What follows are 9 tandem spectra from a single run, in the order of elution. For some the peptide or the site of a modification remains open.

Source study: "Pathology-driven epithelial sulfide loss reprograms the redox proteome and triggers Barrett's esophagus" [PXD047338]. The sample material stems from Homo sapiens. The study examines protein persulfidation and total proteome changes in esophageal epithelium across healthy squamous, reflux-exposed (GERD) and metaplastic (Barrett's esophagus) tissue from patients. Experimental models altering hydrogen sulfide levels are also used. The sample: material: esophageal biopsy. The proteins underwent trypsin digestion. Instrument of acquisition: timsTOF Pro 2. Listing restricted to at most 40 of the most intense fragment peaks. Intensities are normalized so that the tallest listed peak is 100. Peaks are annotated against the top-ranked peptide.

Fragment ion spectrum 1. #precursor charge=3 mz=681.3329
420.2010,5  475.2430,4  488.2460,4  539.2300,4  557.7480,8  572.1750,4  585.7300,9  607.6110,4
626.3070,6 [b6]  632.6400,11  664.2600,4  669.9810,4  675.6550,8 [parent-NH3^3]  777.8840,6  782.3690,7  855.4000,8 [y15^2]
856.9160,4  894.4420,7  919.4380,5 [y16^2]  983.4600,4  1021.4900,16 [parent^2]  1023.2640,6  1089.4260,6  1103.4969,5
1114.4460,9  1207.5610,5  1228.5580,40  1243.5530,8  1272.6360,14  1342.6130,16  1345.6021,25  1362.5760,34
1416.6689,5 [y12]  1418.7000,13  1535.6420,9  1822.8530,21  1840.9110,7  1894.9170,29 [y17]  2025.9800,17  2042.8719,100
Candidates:
- FGQGVHHGLSEGW[+15.9949]KETEK (25%)
- FGQGVHH[+15.9949]GLSEGWKETEK (5%)
- something unlisted (70%)
Localization is not certain.
Precursor neutral mass: 2040.977 Da

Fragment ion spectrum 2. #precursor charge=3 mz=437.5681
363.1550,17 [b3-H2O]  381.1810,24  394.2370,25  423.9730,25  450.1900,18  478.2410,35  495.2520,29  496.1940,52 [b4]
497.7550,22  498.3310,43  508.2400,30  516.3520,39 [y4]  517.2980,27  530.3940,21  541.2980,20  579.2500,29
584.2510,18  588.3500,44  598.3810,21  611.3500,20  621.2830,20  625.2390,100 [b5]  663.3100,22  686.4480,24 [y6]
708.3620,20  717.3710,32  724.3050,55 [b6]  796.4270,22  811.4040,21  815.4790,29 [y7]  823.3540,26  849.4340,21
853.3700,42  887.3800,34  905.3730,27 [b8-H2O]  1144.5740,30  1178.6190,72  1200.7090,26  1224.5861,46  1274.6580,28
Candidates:
- LKDDEVAQLKK and an aluminium ion in place of three protons (+23.958 Da), position not fixed by the fragments (40%)
- something unlisted (60%)
Precursor neutral mass: 1309.682 Da

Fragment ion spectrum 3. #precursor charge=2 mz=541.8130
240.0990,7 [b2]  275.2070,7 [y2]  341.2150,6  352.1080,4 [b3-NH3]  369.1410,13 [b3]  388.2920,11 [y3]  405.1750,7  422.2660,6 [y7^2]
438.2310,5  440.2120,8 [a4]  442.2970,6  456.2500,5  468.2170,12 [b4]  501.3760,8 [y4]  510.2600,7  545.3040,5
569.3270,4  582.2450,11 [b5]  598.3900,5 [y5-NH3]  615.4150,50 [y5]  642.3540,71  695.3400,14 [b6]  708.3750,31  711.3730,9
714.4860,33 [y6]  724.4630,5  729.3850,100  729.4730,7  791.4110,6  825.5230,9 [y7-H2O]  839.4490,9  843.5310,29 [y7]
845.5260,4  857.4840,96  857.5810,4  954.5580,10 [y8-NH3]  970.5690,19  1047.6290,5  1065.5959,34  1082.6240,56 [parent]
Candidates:
- [-18.0106]-EQEVNILKK (75%)
- something unlisted (25%)
Precursor neutral mass: 1081.611 Da

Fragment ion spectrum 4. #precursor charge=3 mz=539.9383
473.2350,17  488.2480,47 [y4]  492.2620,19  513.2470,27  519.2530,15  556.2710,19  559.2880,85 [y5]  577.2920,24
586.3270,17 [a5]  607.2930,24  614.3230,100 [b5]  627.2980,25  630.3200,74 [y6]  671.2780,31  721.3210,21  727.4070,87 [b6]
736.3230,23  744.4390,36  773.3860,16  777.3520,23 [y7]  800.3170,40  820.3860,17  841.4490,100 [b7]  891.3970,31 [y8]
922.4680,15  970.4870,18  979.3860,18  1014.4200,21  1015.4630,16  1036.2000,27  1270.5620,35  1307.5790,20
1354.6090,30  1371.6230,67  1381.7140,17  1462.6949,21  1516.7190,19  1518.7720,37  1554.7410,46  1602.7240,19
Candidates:
- RLQSEINM[+15.9949]AAT[-18.0106]ETR (45%)
- RLQSEINM[+15.9949]AATET[-18.0106]R (30%)
- RLQSEINM[+15.9949]AATE[-18.0106]TR (15%)
Localization is not certain.
Protein's organism: Homo sapiens
Precursor neutral mass: 1616.793 Da

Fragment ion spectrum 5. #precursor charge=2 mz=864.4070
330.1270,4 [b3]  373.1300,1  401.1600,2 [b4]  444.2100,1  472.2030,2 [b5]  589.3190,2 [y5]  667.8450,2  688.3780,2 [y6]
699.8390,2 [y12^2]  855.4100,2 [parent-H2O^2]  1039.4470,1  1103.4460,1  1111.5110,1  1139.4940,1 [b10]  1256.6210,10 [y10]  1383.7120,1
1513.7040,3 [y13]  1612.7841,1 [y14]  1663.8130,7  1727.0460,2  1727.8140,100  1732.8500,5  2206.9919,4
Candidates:
- DVDAAYM[+31.9898]NKVELEAK (85%)
- something unlisted (15%)
Cleavages seen: 7 of 14
Precursor neutral mass: 1726.799 Da

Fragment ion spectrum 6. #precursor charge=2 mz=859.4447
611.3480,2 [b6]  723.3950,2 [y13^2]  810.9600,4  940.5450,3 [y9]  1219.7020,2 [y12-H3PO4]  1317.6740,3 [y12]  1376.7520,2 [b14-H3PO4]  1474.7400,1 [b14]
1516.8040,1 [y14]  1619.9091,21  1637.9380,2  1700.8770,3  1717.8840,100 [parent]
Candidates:
- SNAKPLS[+79.9663]PKDVVASPK (85%)
- something unlisted (15%)
Cleavages seen: 6 of 15
Protein's organism: Homo sapiens
Precursor neutral mass: 1716.875 Da

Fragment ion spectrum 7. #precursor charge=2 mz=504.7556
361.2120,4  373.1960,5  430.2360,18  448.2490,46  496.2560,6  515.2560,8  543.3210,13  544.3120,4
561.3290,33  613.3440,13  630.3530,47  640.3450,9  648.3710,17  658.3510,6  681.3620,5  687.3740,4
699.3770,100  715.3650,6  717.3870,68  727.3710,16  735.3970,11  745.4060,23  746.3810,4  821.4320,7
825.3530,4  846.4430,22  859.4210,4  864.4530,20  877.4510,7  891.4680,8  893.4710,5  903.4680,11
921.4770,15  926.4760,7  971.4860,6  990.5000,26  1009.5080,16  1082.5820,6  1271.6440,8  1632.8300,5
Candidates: no peptide assigned
Precursor neutral mass: 1007.497 Da

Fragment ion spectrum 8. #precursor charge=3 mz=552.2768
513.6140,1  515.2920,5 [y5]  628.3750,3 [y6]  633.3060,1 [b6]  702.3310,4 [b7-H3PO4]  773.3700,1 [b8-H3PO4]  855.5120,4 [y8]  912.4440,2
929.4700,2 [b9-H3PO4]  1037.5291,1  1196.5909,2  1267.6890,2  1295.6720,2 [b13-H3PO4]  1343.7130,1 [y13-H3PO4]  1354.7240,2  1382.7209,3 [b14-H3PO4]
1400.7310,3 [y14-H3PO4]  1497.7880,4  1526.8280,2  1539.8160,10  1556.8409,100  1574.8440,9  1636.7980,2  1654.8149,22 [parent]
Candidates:
- RGFSANS[+79.9663]ARLPGVSR (85%)
- RGFS[+79.9663]ANSARLPGVSR (5%)
Localization is not certain.
Cleavages seen: 4 of 14
Precursor neutral mass: 1653.809 Da

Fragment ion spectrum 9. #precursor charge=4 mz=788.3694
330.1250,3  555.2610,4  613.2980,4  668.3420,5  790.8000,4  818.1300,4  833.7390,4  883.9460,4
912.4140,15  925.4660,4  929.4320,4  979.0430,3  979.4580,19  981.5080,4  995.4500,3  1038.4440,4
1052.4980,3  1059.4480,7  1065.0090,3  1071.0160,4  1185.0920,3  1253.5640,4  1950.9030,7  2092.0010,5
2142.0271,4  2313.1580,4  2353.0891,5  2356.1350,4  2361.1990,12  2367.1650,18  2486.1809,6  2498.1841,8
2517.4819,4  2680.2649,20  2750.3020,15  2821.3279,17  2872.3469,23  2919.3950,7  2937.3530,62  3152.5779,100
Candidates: unassigned
Precursor neutral mass: 3149.448 Da